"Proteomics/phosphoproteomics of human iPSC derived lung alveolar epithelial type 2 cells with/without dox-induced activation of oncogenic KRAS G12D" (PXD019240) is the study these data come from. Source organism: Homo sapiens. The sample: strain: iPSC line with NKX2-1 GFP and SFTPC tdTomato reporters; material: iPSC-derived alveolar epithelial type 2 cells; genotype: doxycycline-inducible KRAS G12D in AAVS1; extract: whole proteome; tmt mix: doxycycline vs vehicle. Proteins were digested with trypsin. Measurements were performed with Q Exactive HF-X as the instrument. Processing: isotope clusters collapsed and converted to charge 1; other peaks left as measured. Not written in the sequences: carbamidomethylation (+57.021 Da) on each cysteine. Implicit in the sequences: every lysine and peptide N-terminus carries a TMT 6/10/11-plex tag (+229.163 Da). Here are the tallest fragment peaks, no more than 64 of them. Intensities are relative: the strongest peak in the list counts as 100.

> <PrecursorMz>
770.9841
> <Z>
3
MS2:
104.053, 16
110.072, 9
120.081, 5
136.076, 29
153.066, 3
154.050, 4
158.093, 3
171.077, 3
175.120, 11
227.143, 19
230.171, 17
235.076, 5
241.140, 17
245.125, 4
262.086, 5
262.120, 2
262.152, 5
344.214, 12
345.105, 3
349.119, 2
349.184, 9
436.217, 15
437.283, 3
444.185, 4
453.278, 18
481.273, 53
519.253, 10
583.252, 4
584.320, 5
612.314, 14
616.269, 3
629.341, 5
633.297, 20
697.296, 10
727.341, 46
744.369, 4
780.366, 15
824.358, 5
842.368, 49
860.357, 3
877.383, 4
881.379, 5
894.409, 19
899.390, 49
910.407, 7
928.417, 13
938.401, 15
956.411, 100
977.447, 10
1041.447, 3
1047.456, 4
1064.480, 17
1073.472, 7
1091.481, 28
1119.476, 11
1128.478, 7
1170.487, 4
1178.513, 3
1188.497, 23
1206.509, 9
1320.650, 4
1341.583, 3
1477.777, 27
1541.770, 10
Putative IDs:
#1 GGHMDDGGYSM[+15.9949]NFNM[+15.9949]SSSR, 0.99
Formula: C89[13C]4H140N27[15N]O35S3 | Monoisotopic mass: 2309.9303 Da | Mass error: +0.1 ppm | Bonds covered: 15 of 18 | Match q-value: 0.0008 | Measured neutral mass: 2309.930 Da | Order taken from the database: G1-G2, M11-F13
Interpreted peaks: [(104.053, "immonium M"), (110.072, "immonium H"), (120.081, "immonium F"), (136.076, "immonium Y"), (158.093, "y1-NH3"), (175.120, "y1"), (230.171, "intact tag"), (235.076, "SM[+15.9949] internal"), (241.140, "b3++"), (245.125, "y2-NH3"), (262.086, "M[+15.9949]N internal"), (262.120, "NF internal"), (262.152, "y2"), (344.214, "b2"), (345.105, "DDGG internal"), (349.119, "SM[+15.9949]N internal"), (349.184, "y3"), (436.217, "y4"), (453.278, "a3"), (481.273, "b3"), (519.253, "y5-CH4SO"), (583.252, "y5"), (584.320, "a4"), (612.314, "b4"), (633.297, "y6-CH4SO"), (697.296, "y6"), (727.341, "b5"), (780.366, "y7-CH4SO"), (824.358, "b6-H2O"), (842.368, "b6"), (881.379, "b7-H2O"), (894.409, "y8-CH4SO"), (899.390, "b7"), (928.417, "a8"), (938.401, "b8-H2O"), (956.411, "b8"), (1041.447, "y9-CH4SO"), (1091.481, "a9"), (1119.476, "b9"), (1128.478, "y10-CH4SO"), (1178.513, "a10"), (1188.497, "b10-H2O"), (1206.509, "b10")]